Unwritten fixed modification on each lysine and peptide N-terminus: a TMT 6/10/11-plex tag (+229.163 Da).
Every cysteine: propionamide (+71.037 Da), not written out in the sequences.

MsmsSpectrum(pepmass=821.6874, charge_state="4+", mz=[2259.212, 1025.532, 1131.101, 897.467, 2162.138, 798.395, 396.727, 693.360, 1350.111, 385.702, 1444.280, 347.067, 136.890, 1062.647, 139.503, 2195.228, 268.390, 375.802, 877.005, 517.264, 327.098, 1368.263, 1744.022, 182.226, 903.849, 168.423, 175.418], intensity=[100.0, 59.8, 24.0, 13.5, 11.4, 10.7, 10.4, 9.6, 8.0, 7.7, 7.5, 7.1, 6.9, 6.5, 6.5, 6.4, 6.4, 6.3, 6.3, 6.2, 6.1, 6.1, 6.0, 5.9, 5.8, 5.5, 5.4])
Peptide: EPAPCVQPPTVEANAM(ox)QTGDKTPK
Match confidence: about even
Next best: none in contention
Assigned peaks: y16 = 2162.14, y17 = 2259.21, b5 = 798.40, b6 = 897.47, b7 = 1025.53

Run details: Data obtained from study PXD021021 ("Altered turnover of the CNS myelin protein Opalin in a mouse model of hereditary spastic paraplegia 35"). The sample is from Mus musculus. Conditions of this sample: material: brain myelin; mixed conditions: wild type and FA2H knockout at 6, 13 and 17 months. Digestion enzyme: trypsin. The data come from LTQ Orbitrap Velos. Where isotope peaks gave a fragment's charge, it was converted to its singly charged m/z.